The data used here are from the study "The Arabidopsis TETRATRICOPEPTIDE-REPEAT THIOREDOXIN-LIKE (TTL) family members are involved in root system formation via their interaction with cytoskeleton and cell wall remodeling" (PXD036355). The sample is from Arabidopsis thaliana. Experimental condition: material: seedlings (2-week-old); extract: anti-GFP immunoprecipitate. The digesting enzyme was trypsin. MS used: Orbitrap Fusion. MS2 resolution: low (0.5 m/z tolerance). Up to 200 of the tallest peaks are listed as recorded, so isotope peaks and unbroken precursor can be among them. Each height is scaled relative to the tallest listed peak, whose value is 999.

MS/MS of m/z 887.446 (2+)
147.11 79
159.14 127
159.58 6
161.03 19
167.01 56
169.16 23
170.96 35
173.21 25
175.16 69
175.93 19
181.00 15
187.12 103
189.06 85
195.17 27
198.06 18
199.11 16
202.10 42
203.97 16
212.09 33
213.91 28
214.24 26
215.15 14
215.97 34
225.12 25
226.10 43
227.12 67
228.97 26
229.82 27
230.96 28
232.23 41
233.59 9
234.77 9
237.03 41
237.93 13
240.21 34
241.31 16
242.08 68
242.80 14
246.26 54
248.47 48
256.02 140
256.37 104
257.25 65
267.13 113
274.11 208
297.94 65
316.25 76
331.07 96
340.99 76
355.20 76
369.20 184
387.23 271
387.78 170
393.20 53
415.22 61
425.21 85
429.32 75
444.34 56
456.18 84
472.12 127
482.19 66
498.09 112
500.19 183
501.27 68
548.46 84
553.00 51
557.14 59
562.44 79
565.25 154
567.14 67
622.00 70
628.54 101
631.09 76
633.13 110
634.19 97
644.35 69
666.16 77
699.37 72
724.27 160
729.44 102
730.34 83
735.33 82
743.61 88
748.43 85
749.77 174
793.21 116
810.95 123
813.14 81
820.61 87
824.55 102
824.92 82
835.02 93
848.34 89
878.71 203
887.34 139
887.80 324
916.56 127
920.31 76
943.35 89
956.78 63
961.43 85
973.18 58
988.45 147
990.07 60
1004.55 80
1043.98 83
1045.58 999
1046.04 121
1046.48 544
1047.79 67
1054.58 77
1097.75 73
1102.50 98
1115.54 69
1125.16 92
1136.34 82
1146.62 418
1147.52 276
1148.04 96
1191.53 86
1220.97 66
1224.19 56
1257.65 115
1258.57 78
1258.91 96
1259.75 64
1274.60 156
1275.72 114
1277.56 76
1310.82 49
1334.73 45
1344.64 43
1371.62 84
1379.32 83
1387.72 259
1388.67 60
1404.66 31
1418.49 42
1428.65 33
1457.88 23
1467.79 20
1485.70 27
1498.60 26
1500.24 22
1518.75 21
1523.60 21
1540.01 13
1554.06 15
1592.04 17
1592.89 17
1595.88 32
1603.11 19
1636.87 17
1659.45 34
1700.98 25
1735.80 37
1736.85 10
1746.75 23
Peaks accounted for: 1045.58: y10, 1146.62: y11, 1147.52: y11 iso1, 387.23: b4, 1387.72: y13, 274.11: b3, 878.71: precursor-H2O++, 369.20: b4-H2O, 500.19: b5, 1274.60: y12, 256.02: b3-H2O, 159.14: a2, 1257.65: y12-NH3, 1275.72: y12 iso1, 187.12: b2, 729.44: b7, 748.43: y7, 147.11: y1, 1258.57: y12-NH3 iso1, 501.27: b5 iso1, 482.19: b5-H2O, 1388.67: y13 iso1, 169.16: b2-H2O
Possible peptides:
1) ADSLLQTPTVDSENGVK: secure
Mods: none
Elemental formula: C74H124N20O30
Intensity explained: 32%
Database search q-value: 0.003
Measured neutral mass: 1772.877 Da
Termini: one end was not made by the enzyme